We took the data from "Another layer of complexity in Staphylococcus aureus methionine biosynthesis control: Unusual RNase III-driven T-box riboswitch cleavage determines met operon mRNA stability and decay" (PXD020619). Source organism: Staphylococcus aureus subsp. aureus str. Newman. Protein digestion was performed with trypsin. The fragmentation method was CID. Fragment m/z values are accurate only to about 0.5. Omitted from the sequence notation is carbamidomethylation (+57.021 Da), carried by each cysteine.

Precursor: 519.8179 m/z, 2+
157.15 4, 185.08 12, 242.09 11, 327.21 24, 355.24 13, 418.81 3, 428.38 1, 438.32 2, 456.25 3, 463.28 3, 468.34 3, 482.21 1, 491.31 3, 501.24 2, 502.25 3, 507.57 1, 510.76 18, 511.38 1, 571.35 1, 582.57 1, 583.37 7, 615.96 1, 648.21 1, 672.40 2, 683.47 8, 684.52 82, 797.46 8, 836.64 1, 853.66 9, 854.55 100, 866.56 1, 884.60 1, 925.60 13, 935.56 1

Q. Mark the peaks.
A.
y6: 684.52
y8^2+ +LL: 456.25
b3 +QLL: 355.24
b4 +I: 468.34
a3: 327.21
y2 or b2: 242.09
y7 or b7: 797.46
prec-H2O^2+: 510.76

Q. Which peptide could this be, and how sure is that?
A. QLLISIESK[+8.0142]
Probability: 0.99